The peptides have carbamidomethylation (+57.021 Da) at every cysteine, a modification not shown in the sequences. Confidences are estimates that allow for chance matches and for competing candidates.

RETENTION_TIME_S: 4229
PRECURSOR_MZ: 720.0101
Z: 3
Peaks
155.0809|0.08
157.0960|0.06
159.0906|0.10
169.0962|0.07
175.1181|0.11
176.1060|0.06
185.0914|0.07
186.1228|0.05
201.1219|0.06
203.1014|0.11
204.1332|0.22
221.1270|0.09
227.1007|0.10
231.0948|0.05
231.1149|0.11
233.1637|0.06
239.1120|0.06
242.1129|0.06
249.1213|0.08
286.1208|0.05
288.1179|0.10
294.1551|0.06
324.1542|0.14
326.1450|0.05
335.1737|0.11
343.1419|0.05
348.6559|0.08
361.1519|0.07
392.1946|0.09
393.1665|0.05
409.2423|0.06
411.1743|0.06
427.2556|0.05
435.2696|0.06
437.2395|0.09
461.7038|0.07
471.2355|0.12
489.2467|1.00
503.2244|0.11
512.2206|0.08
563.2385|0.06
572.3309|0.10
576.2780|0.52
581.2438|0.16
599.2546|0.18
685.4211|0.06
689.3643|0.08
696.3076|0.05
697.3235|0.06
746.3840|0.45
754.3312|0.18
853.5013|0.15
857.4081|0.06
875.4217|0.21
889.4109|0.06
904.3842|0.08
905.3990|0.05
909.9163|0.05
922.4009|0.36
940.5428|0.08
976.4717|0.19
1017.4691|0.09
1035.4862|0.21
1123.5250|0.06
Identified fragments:
mz,ion
204.1332,y2 +GK
335.1737,y3 +M
392.1946,y4 +G
489.2467,y5 +P
576.2780,y6 +S
689.3643,y7 +I
746.3840,y8 +G
875.4217,y9 +E
976.4717,y10 +T
411.1743,b3 +WSH
512.2206,b4 +T
599.2546,b5 +S
696.3076,b6 +P
348.6559,b6++
922.4009,b8 +PE
461.7038,b8++
1035.4862,b9 +I
186.1228,y2-H2O
857.4081,y9-H2O
393.1665,b3-H2O
581.2438,b5-H2O
904.3842,b8-H2O
1017.4691,b9-H2O
155.0809,int. PG
157.0960,int. SP-CO
185.0914,int. SP
201.1219,int. IS
203.1014,int. TE-CO
221.1270,int. FT-CO
227.1007,int. PE
231.0948,int. TE
239.1120,int. HT
242.1129,int. SPG
249.1213,int. FT
286.1208,int. PGM
288.1179,int. TEG
324.1542,int. PPE
326.1450,int. SHT
343.1419,int. PGMG
437.2395,int. PPEI
159.0906,immonium W
Putative peptide: WSHTSPPEIFTEGISPGMGK
Match confidence: high, 99%
Lower-ranked matches: none
Modified residues: none
Molecular formula: C97H144N24O30S
Precursor error: -5.4 ppm
Explained intensity: 76%
Cleavages seen: 15 of 19
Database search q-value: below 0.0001
From protein: Uncharacterized protein (NITMOv2_1370, A0A0K2GB31)
Protein's organism: Nitrospira moscoviensis
Order not fixed by the main ion series: W1-H3, P7-E8, G19-K20

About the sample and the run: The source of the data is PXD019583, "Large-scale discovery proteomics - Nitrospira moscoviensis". Sample from Nitrospira moscoviensis. Recorded for this sample: run type: fraction series; strain: M-1; genome: NZ_CP011801.1; material: cells; medium: NOB mineral salts medium with nitrite; setting: membrane bioreactor, steady state; extract: soluble protein fraction, high pH reversed-phase fractionated; fraction: high pH fraction 6. The digestion used trypsin. Mass spectrometer: Q Exactive.